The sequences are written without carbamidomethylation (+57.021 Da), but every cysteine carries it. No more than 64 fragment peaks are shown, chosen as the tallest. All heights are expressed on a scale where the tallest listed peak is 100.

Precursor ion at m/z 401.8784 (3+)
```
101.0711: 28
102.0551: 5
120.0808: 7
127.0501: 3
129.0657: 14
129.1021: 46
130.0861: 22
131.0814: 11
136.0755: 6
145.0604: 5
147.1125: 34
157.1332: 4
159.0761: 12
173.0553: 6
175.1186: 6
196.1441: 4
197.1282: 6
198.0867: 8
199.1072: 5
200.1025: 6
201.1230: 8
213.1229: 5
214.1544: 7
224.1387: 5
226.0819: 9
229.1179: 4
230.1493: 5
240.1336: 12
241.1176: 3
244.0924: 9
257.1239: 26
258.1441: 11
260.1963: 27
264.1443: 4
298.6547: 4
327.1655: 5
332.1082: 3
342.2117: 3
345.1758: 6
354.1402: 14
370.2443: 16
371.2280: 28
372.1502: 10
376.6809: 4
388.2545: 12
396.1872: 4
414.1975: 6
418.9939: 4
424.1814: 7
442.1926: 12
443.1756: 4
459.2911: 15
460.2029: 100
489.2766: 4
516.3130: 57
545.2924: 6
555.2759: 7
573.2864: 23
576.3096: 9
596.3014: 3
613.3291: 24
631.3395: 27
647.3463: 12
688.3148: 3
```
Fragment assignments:
460.2029 b4+
516.3130 y5+
129.1021 y1-H2O+
147.1125 y1+
371.2280 y3-NH3+
101.0711 imm. Q
631.3395 y6+
260.1963 y2+
257.1239 int. GAQ
573.2864 b5+
130.0861 y1-NH3+
370.2443 y3-H2O+
459.2911 y4+
129.0657 int. GA
442.1926 b4-H2O+
240.1336 b2-H2O+
388.2545 y3+
258.1441 b2+
372.1502 int. N[+0.9840]GAQ
244.0924 int. N[+0.9840]GA
201.1230 int. DL-CO
555.2759 b5-H2O+
200.1025 int. AQ
345.1758 b3+
173.0553 int. N[+0.9840]G
545.2924 a5+
327.1655 b3-H2O+
145.0604 int. N[+0.9840]G-CO
230.1493 y4++
102.0551 imm. E
443.1756 b4-NH3+
229.1179 int. DL
688.3148 b6+
241.1176 b2-NH3+
332.1082 int. ESD
Rank 1: KESDLN[+0.9840]GAQIK
Confidence: confident, 99%
Lower-ranked matches: n/a
Modifications: deamidation on N6 | Chemical formula: C50H86N14O20 | Error: -0.8 ppm | Intensity explained: 75% | From protein: Lamin-B1 (LMNB1, P20700) | Location: 124-134 | Organism: Homo sapiens | Order taken from the database: K1-E2

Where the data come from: The biological source of the sample is Homo sapiens. Experimental condition: method: strong cation exchange fractionation; extract: strong cation exchange peptide fraction; fraction: SCX fraction 3. Protein cleavage by trypsin. Method used for fragmentation: HCD.